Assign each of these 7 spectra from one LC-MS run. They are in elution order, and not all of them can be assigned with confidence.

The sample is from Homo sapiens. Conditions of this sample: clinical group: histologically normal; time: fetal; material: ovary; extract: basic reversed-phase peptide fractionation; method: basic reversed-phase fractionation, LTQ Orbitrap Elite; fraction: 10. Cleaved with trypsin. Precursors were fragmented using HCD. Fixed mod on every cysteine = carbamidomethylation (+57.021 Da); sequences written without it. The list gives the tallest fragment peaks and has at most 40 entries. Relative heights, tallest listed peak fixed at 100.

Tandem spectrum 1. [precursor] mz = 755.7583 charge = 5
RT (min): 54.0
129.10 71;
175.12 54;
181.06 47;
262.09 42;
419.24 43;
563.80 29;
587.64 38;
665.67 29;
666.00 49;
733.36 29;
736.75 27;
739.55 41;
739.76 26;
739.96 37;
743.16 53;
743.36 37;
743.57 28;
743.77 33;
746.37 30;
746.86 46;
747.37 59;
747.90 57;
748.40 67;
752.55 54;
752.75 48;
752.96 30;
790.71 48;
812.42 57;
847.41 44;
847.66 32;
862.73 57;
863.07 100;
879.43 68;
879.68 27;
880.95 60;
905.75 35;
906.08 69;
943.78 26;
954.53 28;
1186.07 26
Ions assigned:
- 175.12: y1
- 262.09: b2
- 419.24: y3
- 587.64: y14³⁺
- 665.67: y16³⁺
- 666.00: y16³⁺ isotope
- 747.90: y12²⁺
- 748.40: y12²⁺ isotope
- 790.71: y19³⁺
- 812.42: y13²⁺
- 862.73: y21³⁺
- 863.07: y21³⁺ isotope
- 880.95: y14²⁺
- 905.75: y22³⁺
- 906.08: y22³⁺ isotope
Best hit: NM[Oxidation]KDAKDKLESEMEDAYHEHQANLLRQDLMR
Estimated probability: 75%
Runners-up: NMKDAKDKLESEM[Oxidation]EDAYHEHQANLLRQDLMR 15%

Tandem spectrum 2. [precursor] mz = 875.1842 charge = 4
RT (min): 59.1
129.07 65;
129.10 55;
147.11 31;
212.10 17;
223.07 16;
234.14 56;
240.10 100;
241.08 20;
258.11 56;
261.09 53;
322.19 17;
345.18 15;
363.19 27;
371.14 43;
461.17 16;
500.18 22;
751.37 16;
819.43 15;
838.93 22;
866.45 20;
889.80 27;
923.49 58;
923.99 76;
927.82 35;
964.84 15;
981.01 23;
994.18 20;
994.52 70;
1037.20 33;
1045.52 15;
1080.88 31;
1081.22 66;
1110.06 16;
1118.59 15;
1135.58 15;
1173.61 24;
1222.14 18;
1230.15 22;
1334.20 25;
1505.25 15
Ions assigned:
- 129.10: y1-H2O
- 147.11: y1
- 234.14: y2
- 240.10: b2-H2O
- 241.08: b2-NH3
- 258.11: b2
- 261.09: int. ME
- 322.19: int. IAH
- 345.18: y3-H2O
- 363.19: y3
- 371.14: b3-H2O
- 461.17: int. MEAE
- 500.18: b4-H2O
- 819.43: y7
- 889.80: y24³⁺
- 923.49: y17²⁺
- 923.99: y17²⁺ isotope
- 981.01: y18²⁺
- 994.18: y27³⁺
- 1037.20: y28³⁺
- 1045.52: y19²⁺
- 1080.88: y29³⁺
- 1081.22: y29³⁺ isotope
- 1173.61: y21²⁺
- 1230.15: y22²⁺
- 1334.20: y24²⁺
Best hit: EQMEAEIAHLKQEN[Deamidated]GILRDAVSNTTNQLESK
Estimated probability: 70%
Runners-up: EQMEAEIAHLKQENGILRDAVSN[Deamidated]TTNQLESK 15%

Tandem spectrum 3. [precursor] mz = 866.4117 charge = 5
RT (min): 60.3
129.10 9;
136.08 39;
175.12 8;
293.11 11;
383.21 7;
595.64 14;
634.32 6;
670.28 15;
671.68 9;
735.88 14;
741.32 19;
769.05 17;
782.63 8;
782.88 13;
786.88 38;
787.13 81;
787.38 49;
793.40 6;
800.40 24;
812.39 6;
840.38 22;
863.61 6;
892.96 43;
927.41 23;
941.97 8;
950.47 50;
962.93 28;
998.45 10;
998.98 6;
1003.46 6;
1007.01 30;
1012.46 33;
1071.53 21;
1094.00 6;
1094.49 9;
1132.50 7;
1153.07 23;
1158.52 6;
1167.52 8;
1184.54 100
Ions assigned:
- 136.08: immonium Y
- 175.12: y1
- 293.11: int. YE
- 383.21: y3
- 595.64: y15³⁺
- 670.28: int. PRDADD
- 671.68: y17³⁺
- 735.88: y12²⁺
- 769.05: y19³⁺
- 793.40: b7
- 800.40: y13²⁺
- 892.96: y15²⁺
- 927.41: b16²⁺
- 941.97: y16-NH3²⁺
- 950.47: y16²⁺
- 962.93: b17²⁺
- 1003.46: b18-H2O²⁺
- 1007.01: y17²⁺
- 1012.46: b18²⁺
- 1071.53: y18²⁺
- 1094.00: b19²⁺
- 1153.07: y19²⁺
- 1158.52: b20²⁺
- 1167.52: b10-NH3
- 1184.54: b10
Best hit: RGFGFVEFEDPRDADDAVYELDGKELCSERVTIEHAR
Estimated probability: 90%
Runners-up: none in contention
Explained intensity: 66%

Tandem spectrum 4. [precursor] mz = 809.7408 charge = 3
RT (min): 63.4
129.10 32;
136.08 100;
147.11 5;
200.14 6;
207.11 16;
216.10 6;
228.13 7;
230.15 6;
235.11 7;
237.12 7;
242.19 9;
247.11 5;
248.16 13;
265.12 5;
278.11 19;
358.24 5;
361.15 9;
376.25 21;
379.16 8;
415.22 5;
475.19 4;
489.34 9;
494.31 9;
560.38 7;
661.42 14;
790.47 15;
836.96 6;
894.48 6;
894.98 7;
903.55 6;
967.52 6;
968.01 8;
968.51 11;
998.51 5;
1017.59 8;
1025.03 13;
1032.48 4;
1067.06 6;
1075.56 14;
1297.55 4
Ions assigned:
- 129.10: y1-H2O
- 136.08: immonium Y
- 147.11: y1
- 200.14: int. LN-CO
- 216.10: int. TN
- 228.13: int. LN
- 230.15: y2-H2O
- 237.12: int. YT-CO
- 242.19: int. IK
- 247.11: int. YT-H2O
- 248.16: y2
- 265.12: int. YT
- 278.11: b2
- 358.24: y3-H2O
- 361.15: b3-H2O
- 376.25: y3
- 379.16: b3
- 415.22: int. IETA
- 475.19: b4-H2O
- 489.34: y4
- 560.38: y5
- 661.42: y6
- 790.47: y7
- 836.96: y15²⁺
- 894.48: y16²⁺
- 894.98: y16²⁺ isotope
- 903.55: y8
- 968.01: y17²⁺
- 968.51: y17²⁺ isotope
- 1017.59: y9
- 1025.03: y18²⁺
- 1075.56: y19²⁺
- 1297.55: b11
Best hit: [Carbamyl]-AYTNFDAERDALNIETAIKTK
Estimated probability: 99%
Runners-up: none in contention
Explained intensity: 88%

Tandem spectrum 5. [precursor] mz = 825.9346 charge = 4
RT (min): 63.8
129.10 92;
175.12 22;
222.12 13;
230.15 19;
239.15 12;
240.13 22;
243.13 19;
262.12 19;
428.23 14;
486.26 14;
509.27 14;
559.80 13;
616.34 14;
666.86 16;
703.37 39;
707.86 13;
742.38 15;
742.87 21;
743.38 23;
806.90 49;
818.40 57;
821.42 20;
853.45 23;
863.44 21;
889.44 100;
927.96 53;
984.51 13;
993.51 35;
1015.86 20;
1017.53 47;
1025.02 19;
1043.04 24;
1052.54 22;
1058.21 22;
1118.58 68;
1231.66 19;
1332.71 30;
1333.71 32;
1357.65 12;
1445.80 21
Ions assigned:
- 175.12: y1
- 230.15: int. TK
- 239.15: b2-H2O
- 240.13: b2-NH3
- 243.13: int. EL
- 509.27: y9²⁺
- 559.80: y10²⁺
- 616.34: y5
- 666.86: y12²⁺
- 703.37: y6
- 742.38: b6
- 742.87: b13²⁺
- 743.38: b13²⁺ isotope
- 806.90: b14²⁺
- 818.40: y7
- 821.42: prec-NH3⁴⁺
- 853.45: y23³⁺
- 863.44: b15²⁺
- 889.44: y8
- 927.96: b16²⁺
- 984.51: b17²⁺
- 1017.53: y9
- 1118.58: y10
- 1231.66: y11
- 1332.71: y12
- 1333.71: y12 isotope
- 1445.80: y13
Best hit: KQELQDERDSLAAQLEITLTKADSEQLAR via the M+1 peak
Estimated probability: 90%
Runners-up: none in contention
Explained intensity: 72%

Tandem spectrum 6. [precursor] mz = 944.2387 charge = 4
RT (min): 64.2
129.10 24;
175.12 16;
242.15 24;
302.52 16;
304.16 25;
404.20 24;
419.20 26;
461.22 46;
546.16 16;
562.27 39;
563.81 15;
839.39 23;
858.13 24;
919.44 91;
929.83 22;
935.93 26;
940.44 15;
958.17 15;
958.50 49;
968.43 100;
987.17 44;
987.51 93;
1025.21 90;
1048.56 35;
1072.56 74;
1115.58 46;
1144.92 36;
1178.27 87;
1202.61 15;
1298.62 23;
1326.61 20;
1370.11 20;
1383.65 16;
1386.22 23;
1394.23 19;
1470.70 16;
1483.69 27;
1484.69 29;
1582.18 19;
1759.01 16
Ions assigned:
- 175.12: y1
- 242.15: b2
- 304.16: y2
- 958.17: y26³⁺
- 958.50: y26³⁺ isotope
- 987.17: y27³⁺
- 987.51: y27³⁺ isotope
- 1048.56: y29³⁺
Best hit: LQTSEAALSSSQAEVASLRQETVAQAALLTEREER via the M+1 peak
Estimated probability: 60%
Runners-up: none in contention

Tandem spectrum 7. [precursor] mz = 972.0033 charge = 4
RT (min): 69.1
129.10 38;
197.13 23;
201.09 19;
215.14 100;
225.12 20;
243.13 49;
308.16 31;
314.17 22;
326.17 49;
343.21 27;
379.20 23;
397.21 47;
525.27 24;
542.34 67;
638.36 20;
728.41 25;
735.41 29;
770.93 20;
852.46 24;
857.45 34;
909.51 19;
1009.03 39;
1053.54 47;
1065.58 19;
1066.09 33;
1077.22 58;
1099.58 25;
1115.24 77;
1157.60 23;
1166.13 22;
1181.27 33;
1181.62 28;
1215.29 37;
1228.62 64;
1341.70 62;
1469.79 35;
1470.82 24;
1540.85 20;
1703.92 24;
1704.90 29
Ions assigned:
- 201.09: int. AE
- 215.14: a2
- 225.12: b2-H2O
- 243.13: b2
- 314.17: int. AEL
- 326.17: b3-H2O
- 343.21: y3
- 397.21: b4-H2O
- 525.27: b5-H2O
- 542.34: y5
- 638.36: b6-H2O
- 728.41: y7
- 735.41: y13²⁺
- 770.93: y14²⁺
- 852.46: y15²⁺
- 857.45: y8
- 1009.03: y18²⁺
- 1053.54: y30³⁺
- 1065.58: y19²⁺
- 1066.09: y19²⁺ isotope
- 1077.22: y31³⁺
- 1099.58: y10
- 1115.24: b32³⁺
- 1157.60: y33³⁺
- 1181.27: y34³⁺
- 1181.62: b34³⁺
- 1228.62: y11
- 1341.70: y12
- 1469.79: y13
- 1540.85: y14
- 1703.92: y15
Best hit: ELTAQIAAGRAEGSEAAELAEIYAKLEEIEADKAPAR
Estimated probability: 90%
Runners-up: none in contention
Explained intensity: 83%